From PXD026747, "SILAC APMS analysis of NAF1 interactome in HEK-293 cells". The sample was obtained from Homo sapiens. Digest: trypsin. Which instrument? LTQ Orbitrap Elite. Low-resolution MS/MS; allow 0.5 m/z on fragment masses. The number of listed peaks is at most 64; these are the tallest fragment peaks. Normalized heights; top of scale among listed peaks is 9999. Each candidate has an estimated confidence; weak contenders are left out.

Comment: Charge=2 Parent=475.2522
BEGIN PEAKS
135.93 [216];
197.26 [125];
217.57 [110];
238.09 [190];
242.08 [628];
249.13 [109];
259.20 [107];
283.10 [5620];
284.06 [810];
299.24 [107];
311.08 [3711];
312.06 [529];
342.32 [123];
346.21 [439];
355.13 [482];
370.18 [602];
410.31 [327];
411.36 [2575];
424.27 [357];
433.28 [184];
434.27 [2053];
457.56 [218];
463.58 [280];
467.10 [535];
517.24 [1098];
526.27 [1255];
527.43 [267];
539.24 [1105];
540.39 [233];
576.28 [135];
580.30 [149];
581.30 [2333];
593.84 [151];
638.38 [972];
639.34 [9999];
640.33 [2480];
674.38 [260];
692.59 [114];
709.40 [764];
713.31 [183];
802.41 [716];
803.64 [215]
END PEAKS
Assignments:
| m/z | ion |
|---|---|
| 411.36 | y3 +PYK[+4.0251] |
| 526.27 | y4 +D |
| 639.34 | y5 +I |
| 802.41 | y6 +Y |
| 311.08 | b2 +FY |
| 424.27 | b3 +I |
| 539.24 | b4 +D |
| 283.10 | a2 |
| 135.93 | imm. Y |
| 527.43 | y4 13C |
| 540.39 | b4 13C |
| 640.33 | y5 13C |
Peptide: FYIDPYK[+4.0251]
Confidence in the match: 0.98
Error: +0.4 ppm | Matched intensity: 67% | Cleavages seen: 4 of 6 | Neutral mass: 948.490 Da | Stretches of unproven order: P5-K7